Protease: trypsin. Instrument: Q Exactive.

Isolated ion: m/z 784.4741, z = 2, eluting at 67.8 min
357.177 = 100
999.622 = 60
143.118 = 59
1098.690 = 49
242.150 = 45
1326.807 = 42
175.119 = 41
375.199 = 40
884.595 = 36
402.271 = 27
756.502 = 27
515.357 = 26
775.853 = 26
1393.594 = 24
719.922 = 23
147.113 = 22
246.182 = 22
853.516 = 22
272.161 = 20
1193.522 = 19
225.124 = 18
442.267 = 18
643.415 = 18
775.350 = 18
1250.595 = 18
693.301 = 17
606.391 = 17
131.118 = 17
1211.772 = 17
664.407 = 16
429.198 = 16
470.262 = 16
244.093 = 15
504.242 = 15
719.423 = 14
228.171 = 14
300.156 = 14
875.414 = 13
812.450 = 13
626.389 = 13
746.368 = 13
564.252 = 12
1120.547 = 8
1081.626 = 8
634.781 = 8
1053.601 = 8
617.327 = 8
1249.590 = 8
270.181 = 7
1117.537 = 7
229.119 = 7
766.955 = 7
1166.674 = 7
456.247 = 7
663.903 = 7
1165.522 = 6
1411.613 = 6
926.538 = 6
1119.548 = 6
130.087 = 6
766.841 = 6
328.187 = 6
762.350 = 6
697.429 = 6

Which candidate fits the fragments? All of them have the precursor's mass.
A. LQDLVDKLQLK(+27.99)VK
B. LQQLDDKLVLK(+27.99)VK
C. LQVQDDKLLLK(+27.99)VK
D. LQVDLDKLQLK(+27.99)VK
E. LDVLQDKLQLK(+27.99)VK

A; LQDLVDKLQLK(+27.99)VK. b and y ions matched to peaks: 19 for A, 9 for B, 9 for C, 15 for D and 13 for E.

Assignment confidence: good
Peak annotations:
- y1-NH3, 130.087
- y1, 147.113
- b2-NH3, 225.124
- y2-H2O, 228.171
- internal-DL, 229.119
- b2, 242.150
- internal-QD, 244.093
- y2, 246.182
- internal-LK(+27.99), 270.181
- internal-DLV, 328.187
- b3, 357.177
- y3, 402.271
- a4, 442.267
- internal-QDLV, 456.247
- b4, 470.262
- y4, 515.357
- y10²⁺, 606.391
- y5-NH3, 626.389
- y5, 643.415
- y11²⁺, 663.903
- y12-NH3²⁺, 719.423
- y12-NH3²⁺ M+1, 719.922
- y6, 756.502
- b7, 812.450
- y7, 884.595
- y8, 999.622
- b9, 1053.601
- y9, 1098.690
- b10, 1166.674
- y10, 1211.772
- y11, 1326.807